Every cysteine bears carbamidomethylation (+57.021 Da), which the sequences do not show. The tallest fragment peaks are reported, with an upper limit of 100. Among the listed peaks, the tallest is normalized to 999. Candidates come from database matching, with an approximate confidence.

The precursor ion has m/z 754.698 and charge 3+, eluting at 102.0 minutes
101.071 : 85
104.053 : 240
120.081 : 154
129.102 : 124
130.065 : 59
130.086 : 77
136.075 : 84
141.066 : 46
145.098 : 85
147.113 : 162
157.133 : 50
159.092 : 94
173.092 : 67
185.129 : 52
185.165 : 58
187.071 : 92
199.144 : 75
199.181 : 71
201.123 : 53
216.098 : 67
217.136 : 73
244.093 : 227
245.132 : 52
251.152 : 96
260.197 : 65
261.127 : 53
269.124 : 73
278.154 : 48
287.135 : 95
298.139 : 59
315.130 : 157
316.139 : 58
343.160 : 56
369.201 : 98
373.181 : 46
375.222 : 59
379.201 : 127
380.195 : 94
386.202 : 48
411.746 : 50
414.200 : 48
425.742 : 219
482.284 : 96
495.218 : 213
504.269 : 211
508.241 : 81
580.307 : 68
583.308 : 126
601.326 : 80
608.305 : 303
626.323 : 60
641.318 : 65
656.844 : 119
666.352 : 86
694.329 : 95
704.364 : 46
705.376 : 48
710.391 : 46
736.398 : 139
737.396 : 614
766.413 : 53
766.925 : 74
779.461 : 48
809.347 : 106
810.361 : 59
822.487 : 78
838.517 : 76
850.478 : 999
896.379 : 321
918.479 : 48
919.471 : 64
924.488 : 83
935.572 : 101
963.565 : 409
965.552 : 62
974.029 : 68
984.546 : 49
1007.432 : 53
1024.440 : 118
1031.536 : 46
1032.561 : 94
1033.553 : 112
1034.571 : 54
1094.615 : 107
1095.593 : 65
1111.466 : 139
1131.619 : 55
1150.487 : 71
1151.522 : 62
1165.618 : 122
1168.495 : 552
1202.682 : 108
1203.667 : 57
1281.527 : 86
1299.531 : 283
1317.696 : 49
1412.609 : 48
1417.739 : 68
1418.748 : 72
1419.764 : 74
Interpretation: TDRPPVAIIMGSQSDWETMK
Confidence: very strong, 99%
Monoisotopic mass: 2261.0820 Da
Bond coverage: 15 of 19
Interpreted peaks: {"immonium Q": 101.071, "immonium M": 104.053, "y1-H2O+": 129.102, "y1-NH3+": 130.086, "y1+": 147.113, "int(AI-CO)": 157.133, "immonium W": 159.092, "int(AI)": 185.129, "int(SQ)": 216.098, "int(IM-CO)": 217.136, "int(IM)": 245.132, "y2-NH3+": 261.127, "y2+": 278.154, "b7++": 369.201, "b3+": 373.181, "y3+": 379.201, "b8++": 425.742, "b9++": 482.284, "y4+": 508.241, "b6+": 666.352, "y5+": 694.329, "b7+": 737.396, "y6+": 809.347, "a8+": 822.487, "b8+": 850.478, "y7+": 896.379, "a9+": 935.572, "b9+": 963.565, "y8+": 1024.440, "b10+": 1094.615, "y9+": 1111.466, "y10-H2O+": 1150.487, "y10+": 1168.495, "y11-H2O+": 1281.527, "y11+": 1299.531, "y12+": 1412.609}

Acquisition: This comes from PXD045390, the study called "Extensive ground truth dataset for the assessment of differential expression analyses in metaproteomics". The peptides result from digestion with trypsin. Fragmentation by HCD; spectra measured on Orbitrap Exploris 480.